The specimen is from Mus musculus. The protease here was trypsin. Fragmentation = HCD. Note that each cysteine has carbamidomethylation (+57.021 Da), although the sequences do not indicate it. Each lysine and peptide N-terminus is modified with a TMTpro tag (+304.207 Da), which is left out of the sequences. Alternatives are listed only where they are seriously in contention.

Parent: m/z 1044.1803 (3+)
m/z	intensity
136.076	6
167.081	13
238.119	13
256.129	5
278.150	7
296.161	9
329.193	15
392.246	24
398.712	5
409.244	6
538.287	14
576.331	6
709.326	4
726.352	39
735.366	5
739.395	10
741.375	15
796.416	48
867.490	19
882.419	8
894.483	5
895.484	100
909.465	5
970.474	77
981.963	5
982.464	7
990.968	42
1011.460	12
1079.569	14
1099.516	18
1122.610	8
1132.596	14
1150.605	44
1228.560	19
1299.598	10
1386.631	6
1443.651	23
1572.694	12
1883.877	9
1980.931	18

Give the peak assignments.
- 329.193: y(3) +GPR
- 726.352: y(8)
- 970.474: y(10) +PF
- 1099.516: y(11) +E
- 1228.560: y(12) +E
- 1299.598: y(13) +A
- 1386.631: y(14) +S
- 1443.651: y(15) +G
- 1572.694: y(16) +E
- 1883.877: y(19) +PTL
- 1980.931: y(20) +P
- 990.968: y(20)²⁺
- 392.246: b(1) +S
- 576.331: b(3) +PS
- 739.395: b(4) +Y
- 796.416: b(5) +G
- 895.484: b(6) +V
- 1079.569: b(8) +PS
- 1150.605: b(9) +A
- 709.326: y(8)-NH3
- 981.963: y(20)-H2O²⁺
- 982.464: y(20)-NH3²⁺
- 1132.596: b(9)-H2O
- 867.490: a(6)
- 1122.610: a(9)
- 238.119: internal PSA-H2O
- 256.129: internal PSA
- 278.150: internal PPT-H2O
- 296.161: internal PPT
- 409.244: internal PPTL
- 538.287: internal PPTLE
- 136.076: imm. Y

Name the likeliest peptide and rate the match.
SPSYGVPSAPPTLEGSAEEPFPGGGEGPR
Certainty: 0.99

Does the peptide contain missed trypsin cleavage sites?
No site was missed.

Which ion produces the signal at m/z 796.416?
It is b(5) at m/z 796.416: the first 5 residues (SPSYG), charge 1+.

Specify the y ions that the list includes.
y3, y8, y10, y11, y12, y13, y14, y15, y16, y19 and y20.

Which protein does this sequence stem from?
Mitochondrial outer membrane protein SLC25A46 (Slc25a46, Q9CQS4), residues 61 to 89.